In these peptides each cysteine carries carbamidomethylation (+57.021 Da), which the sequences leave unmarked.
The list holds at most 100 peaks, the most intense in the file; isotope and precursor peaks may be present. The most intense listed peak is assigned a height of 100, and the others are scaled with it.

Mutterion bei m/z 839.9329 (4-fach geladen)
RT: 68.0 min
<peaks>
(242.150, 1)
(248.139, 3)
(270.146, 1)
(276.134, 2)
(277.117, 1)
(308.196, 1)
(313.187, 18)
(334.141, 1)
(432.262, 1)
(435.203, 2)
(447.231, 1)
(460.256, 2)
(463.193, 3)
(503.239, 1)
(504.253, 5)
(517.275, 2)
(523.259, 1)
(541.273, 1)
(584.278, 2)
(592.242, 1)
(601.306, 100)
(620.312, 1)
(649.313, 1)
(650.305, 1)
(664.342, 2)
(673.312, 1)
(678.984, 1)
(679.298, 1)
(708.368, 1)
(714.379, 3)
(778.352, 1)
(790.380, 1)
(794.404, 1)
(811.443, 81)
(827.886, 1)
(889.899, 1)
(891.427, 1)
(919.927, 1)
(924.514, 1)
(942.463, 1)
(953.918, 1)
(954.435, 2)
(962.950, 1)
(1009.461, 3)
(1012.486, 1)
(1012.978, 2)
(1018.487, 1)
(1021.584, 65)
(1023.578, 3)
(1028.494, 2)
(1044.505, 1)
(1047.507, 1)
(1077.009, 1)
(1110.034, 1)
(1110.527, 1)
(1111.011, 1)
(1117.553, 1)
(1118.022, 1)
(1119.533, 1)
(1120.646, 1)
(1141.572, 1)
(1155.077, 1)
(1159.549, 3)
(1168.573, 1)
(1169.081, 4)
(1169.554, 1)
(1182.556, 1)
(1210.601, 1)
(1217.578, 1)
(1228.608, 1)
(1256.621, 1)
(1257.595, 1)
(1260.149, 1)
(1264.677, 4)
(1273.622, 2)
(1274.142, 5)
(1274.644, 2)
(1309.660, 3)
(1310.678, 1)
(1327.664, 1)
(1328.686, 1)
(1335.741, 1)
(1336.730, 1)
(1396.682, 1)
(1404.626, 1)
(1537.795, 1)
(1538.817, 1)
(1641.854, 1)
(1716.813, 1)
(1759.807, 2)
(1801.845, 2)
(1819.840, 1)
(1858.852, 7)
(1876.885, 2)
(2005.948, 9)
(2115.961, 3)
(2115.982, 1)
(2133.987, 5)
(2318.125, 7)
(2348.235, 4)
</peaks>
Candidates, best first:
- AIQFGFEESPAITHSTPHAAGSVPIPIPGSNAR, fairly high
Modified residues: none
Molecular formula: C150H230N42O46
Calculated mass: 3355.6949 Da
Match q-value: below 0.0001
Protein match: MIF4G domain-containing protein (SMACR_02142, A0A8S8ZRA9)
Position in protein: 117-149
Organism: Sordaria macrospora
Observed mass: 3355.702 Da
Order not shown by the fragments: A1-Q3, E7-S9, P10-T16, P17-A19, G21-S22, S30-R33
Annotated peaks: 242.150 internal IQ, 248.139 internal QF-CO, 276.134 internal QF, 277.117 internal FE, 308.196 internal PIP, 313.187 b3, 334.141 internal GFE, 432.262 a4, 447.231 y4, 460.256 b4, 504.253 y5, 517.275 b5, 584.278 y6-NH3, 601.306 y6, 664.342 b6, 714.379 y7, 794.404 y8-NH3, 811.443 y8, 924.514 y9, 1009.461 b9, 1021.584 y10, 1110.034 b22-H2O++, 1110.527 b22-H2O++ 13C, 1120.646 y11, 1159.549 b11-H2O, 1168.573 b23++, 1169.081 b23++ 13C, 1264.677 y13, 1273.622 b25++, 1274.142 y26-NH3++, 1274.644 y26-NH3++ 13C, 1335.741 y14, 1716.813 b16, 2318.125 b23-H2O, 2348.235 y24

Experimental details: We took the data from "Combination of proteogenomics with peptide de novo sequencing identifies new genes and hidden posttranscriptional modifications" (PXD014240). The origin of the sample is Sordaria macrospora. The sample: strain: R19027 (wild type); genotype: wild type; genome: PRJNA391581; material: mycelium; time: 7 days; medium: BMM liquid medium; method: trypsin digestion, pH 8. The peptides come from proteins digested with trypsin.